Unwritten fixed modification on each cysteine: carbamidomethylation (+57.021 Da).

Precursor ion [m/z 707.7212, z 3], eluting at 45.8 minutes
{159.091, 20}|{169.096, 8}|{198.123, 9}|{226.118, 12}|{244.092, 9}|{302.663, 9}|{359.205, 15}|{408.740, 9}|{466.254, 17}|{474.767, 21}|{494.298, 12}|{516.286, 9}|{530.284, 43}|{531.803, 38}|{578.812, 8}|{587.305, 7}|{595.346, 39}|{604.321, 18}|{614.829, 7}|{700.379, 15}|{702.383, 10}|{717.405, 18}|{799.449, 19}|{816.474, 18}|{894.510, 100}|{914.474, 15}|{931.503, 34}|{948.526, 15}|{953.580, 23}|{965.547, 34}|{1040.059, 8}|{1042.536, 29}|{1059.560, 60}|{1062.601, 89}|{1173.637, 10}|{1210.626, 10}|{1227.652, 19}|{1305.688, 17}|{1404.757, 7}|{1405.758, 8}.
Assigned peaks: 159.091 = imm. W, 169.096 = int(PA), 198.123 = a2, 226.118 = b2, 244.092 = int(DQ), 302.663 = b5++, 359.205 = b6++, 408.740 = b7++, 466.254 = b8++, 474.767 = y8-NH3++, 494.298 = y4, 530.284 = b9++, 531.803 = y9++, 578.812 = b10++, 595.346 = y5, 604.321 = b5, 700.379 = b6-NH3, 717.405 = b6, 799.449 = b7-NH3, 816.474 = b7, 894.510 = y7, 914.474 = b8-NH3, 931.503 = b8, 948.526 = y16++, 965.547 = y8, 1042.536 = b9-NH3, 1059.560 = b9, 1062.601 = y9, 1173.637 = y10-NH3, 1210.626 = b11-NH3, 1227.652 = b11, 1305.688 = y11, 1404.757 = y12, 1405.758 = y12 isotope
Best candidate: [Delta:H(2)C(2)]-QALQHLVDQPAWITSFLK (weak, 50%); alternatively something else (weak, 50%)
Observed mass: 2120.142 Da

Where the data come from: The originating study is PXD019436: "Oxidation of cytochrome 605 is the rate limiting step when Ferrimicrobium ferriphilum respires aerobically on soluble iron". The sample analysed here came from Ferrimicrobium acidiphilum DSM 19497. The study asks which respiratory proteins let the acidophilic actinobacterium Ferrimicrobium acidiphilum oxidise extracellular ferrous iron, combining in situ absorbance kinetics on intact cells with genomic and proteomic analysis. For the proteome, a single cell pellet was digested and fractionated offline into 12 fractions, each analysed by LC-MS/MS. Peptides were produced with trypsin as the protease. MS/MS on Orbitrap Fusion, fragmentation by HCD.